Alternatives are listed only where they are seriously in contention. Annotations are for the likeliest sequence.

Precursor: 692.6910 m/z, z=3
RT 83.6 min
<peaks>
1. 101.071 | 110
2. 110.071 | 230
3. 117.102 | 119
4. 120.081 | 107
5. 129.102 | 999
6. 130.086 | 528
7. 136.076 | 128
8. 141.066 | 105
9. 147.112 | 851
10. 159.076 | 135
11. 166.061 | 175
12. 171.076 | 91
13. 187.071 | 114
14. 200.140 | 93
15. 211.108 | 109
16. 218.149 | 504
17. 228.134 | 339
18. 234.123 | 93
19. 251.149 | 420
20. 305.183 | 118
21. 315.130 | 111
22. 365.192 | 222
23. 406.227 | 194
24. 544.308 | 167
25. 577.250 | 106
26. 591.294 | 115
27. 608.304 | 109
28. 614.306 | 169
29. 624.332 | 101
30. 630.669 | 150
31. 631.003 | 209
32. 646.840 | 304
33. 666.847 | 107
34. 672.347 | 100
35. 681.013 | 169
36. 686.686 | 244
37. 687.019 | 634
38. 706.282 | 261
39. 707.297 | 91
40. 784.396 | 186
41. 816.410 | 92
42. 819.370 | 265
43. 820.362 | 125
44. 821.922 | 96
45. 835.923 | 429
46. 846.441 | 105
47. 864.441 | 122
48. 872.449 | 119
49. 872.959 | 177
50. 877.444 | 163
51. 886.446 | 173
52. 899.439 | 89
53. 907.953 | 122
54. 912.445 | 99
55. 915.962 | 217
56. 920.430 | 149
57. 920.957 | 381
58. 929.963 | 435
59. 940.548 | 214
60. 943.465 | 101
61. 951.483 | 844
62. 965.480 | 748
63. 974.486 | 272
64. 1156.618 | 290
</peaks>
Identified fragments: 147.112 = y1 +K, 218.149 = y2 +A, 305.183 = y3 +S, 406.227 = y4 +T, 646.840 = y11++, 630.669 = y16+++, 187.071 = b2 +GE, 315.130 = b3 +Q, 784.396 = b7, 624.332 = b11++, 835.923 = b14++ +FFE, 886.446 = b15++ +T, 929.963 = b16++ +S, 965.480 = b17++ +A, 129.102 = y1-H2O, 130.086 = y1-NH3, 200.140 = y2-H2O, 816.410 = y14-NH3++, 872.959 = y15-NH3++, 877.444 = b15-H2O++, 920.957 = b16-H2O++, 159.076 = a2, 686.686 = prec-H2O+++, 687.019 = prec-NH3+++, 101.071 = Imm-Q, 110.071 = Imm-H, 120.081 = Imm-F, 631.003 = y16+++ M+1
What it could be:
#1 GEQIAREHGIRFFETSAK: probable, 90%
Mass error: -1.8 ppm
Bonds covered: 8 of 17
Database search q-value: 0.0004
Species: Homo sapiens
Neutral mass: 2075.051 Da

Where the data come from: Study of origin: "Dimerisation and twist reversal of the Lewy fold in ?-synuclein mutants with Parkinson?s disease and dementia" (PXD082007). Derived from Homo sapiens. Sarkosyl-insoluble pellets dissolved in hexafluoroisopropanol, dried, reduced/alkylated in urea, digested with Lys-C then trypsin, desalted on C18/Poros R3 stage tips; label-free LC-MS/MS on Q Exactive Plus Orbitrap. For digestion, trypsin was used. Precursors were fragmented using HCD.